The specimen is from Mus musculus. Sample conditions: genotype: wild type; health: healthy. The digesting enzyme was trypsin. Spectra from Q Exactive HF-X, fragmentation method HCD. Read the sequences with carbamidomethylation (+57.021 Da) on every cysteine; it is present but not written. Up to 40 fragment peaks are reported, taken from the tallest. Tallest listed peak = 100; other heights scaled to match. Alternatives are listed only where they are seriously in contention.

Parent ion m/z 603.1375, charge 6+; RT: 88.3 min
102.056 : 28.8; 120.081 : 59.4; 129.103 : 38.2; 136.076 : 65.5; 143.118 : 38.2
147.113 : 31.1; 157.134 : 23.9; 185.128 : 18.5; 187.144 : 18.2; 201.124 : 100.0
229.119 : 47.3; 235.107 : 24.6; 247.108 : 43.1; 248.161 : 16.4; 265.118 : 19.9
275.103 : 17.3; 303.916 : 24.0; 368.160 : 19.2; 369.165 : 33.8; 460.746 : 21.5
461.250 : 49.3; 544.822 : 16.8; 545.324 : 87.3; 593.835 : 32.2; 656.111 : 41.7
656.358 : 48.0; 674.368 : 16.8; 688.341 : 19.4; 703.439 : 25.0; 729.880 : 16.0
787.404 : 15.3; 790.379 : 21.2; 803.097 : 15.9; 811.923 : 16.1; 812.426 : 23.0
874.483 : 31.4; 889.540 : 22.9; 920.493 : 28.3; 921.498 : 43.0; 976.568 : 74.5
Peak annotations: y1 (147.11) | y12^2 (729.88) | y20^3 (803.10) | y22^3 (874.48) | y1-18 (129.10) | y8-18 (921.50) | y8-18^2 (461.25) | b2-18 (275.10) | a1 (102.06) | a2 (265.12) | Imm-F (120.08) | Imm-Y (136.08)
Top candidate: EYDDNGEGITIFRPLHLANKFEDKTVAYTEK
Confidence: low
Other possibilities: n/a
Precursor neutral mass: 3612.781 Da